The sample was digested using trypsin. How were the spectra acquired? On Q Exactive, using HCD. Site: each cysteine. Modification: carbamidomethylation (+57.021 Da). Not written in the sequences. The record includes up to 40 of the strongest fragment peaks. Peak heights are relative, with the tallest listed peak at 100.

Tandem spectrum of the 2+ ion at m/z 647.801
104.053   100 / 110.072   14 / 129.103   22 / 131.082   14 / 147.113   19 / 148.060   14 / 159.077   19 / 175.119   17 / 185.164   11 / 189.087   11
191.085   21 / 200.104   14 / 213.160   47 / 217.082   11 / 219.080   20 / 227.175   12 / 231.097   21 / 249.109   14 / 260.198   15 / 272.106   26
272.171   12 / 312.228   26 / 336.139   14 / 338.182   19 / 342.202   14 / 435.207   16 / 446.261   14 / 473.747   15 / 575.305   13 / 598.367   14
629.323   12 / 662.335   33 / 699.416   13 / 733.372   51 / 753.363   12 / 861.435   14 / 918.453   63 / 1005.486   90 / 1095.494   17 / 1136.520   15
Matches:
  ASMSGQASEGELK - high, 99%
Modifications: none
Formula: C51H87N15O22S
Share of listed intensity explained: 64%
Cleavage: one end was not made by the enzyme
Residues the ladder does not order: A1-S2, G10-E11
Fragment assignments: 104.053 [immonium M]; 1005.486 [y10]; 918.453 [y9]; 733.372 [y7]; 662.335 [y6]; 272.106 [b3-18]; 129.103 [y1-18]; 191.085 [internal-SM-28]; 219.080 [internal-SM]; 159.077 [b2]; 147.113 [y1]; 260.198 [y2]; 1136.520 [y11]; 131.082 [a2]; 446.261 [y4]; 861.435 [y8]; 200.104 [internal-QA]; 575.305 [y5]; 217.082 [internal-SE]; 189.087 [internal-SE-28]